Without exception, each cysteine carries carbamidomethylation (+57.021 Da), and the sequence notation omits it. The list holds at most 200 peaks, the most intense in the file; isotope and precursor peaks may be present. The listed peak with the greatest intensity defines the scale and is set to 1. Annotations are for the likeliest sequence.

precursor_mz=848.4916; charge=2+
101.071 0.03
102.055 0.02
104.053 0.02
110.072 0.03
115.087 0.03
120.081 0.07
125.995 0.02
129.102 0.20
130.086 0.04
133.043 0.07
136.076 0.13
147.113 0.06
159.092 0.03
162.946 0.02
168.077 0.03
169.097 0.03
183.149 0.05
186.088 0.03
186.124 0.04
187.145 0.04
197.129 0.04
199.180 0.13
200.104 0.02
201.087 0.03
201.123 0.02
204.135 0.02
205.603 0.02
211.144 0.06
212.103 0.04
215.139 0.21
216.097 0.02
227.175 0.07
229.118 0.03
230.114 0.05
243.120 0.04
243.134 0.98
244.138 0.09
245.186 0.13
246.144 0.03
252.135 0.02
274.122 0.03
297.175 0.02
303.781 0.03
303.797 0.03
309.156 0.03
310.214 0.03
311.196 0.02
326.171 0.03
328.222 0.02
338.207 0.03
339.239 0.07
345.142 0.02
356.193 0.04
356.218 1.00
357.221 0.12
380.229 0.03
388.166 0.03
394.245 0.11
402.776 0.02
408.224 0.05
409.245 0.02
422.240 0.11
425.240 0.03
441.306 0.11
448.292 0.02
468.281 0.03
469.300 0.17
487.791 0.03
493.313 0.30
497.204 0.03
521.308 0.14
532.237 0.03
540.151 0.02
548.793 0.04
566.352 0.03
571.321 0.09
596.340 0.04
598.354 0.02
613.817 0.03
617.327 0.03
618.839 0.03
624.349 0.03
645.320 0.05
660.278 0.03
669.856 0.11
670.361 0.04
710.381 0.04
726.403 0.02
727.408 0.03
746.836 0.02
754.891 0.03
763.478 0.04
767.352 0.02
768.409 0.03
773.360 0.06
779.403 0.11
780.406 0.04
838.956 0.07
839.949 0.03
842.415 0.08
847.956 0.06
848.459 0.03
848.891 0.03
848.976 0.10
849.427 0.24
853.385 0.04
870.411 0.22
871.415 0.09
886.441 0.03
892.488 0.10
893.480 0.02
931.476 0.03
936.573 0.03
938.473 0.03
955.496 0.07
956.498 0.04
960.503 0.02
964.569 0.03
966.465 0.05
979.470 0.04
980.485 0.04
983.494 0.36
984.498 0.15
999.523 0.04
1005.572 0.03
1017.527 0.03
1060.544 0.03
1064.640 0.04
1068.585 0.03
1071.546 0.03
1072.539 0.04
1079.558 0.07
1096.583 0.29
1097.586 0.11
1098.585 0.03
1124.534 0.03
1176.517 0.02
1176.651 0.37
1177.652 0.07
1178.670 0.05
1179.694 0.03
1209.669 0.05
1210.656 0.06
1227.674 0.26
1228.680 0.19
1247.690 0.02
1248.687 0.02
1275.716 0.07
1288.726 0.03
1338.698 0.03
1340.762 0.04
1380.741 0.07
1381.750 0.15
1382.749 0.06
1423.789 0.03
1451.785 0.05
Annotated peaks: 245.186 (y2 +II); 1017.527 (y8); 1227.674 (y10 +PL); 1340.762 (y11 +I); 243.134 (b2 +IE); 356.218 (b3 +I); 469.300 (b4 +I); 566.352 (b5 +P); 936.573 (b8 +LKE); 1064.640 (b9 +Q); 1178.670 (b10 +N); 1338.698 (b11 +C); 669.856 (b11++); 1451.785 (b12 +L); 726.403 (b12++); 227.175 (y2-H2O); 999.523 (y8-H2O); 1209.669 (y10-H2O); 1210.656 (y10-NH3); 338.207 (b3-H2O); 215.139 (a2); 328.222 (a3); 441.306 (a4); 1423.789 (a12); 339.239 (internal PLK); 388.166 (internal NCL); 468.281 (internal PLKE); 596.340 (internal PLKEQ); 710.381 (internal PLKEQN); 101.071 (Q immonium); 102.055 (E immonium); 133.043 (C(cam) immonium); 244.138 (b2 isotope); 357.221 (b3 isotope); 670.361 (b11++ isotope); 1228.680 (y10 isotope)
Rank 1: IEIIPLKEQNCLII
Estimated probability: 99%
PTMs: only the fixed ones; Molecular formula: C77H134N18O22S; Calculated monoisotopic mass: 1694.9641 Da; Intensity explained: 38%; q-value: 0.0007; Source protein: Heat shock protein HSP 90-alpha-like (LOC116301725, A0A6P8IJR4); Precursor neutral mass: 1694.969 Da; Order taken from the database: I1-E2, K7-E8

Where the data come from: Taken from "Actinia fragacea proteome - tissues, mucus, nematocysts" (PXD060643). The biological material was derived from Actinia fragacea. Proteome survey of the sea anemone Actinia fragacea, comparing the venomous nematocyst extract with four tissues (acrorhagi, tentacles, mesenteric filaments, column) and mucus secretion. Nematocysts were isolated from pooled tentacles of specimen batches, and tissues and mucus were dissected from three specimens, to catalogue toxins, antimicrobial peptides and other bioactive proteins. Peptides were generated by digestion with trypsin. MS2 spectra: HCD, acquired on Q Exactive HF.